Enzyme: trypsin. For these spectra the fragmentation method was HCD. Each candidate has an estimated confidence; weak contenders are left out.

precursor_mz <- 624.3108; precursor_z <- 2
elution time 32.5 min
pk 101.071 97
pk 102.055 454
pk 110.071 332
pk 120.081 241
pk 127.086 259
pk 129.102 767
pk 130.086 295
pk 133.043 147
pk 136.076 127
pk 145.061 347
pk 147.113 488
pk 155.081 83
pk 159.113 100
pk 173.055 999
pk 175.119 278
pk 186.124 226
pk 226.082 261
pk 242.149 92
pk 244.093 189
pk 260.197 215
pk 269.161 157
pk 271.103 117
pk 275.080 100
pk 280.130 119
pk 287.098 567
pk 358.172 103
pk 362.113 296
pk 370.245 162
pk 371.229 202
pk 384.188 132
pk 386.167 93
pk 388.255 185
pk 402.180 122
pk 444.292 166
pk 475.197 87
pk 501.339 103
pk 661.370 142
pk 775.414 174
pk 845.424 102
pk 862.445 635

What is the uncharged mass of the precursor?
With 1.00728 as the proton mass, (m/z − 1.00728) × 2 = 1246.607 Da.

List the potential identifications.
[Carbamyl]-ENVSNC[Carbamidomethyl]IQLK [firm, 99%]

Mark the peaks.
immonium Q 101.071, immonium E 102.055, y1-H2O 129.102, y1-NH3 130.086, immonium C(cam) 133.043, a1 145.061, y1 147.113, b1 173.055, internal IQ 242.149, y2 260.197, internal NC[Carbamidomethyl] 275.080, b2 287.098, a3 358.172, internal SNC[Carbamidomethyl] 362.113, y3-H2O 370.245, y3-NH3 371.229, b3 386.167, y3 388.255, internal C[Carbamidomethyl]IQ 402.180, internal SNC[Carbamidomethyl]I 475.197, y4 501.339, y5 661.370, y6 775.414, y7-NH3 845.424, y7 862.445

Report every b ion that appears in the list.
b1, b2 and b3.

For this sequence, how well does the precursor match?
The calculated m/z comes out at 624.3061, for an error of +7.6 ppm.

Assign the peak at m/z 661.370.
m/z 661.370 represents y5, namely the last 5 residues (CIQLK), charge 1+.

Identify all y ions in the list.
y1, y2, y3, y4, y5, y6 and y7.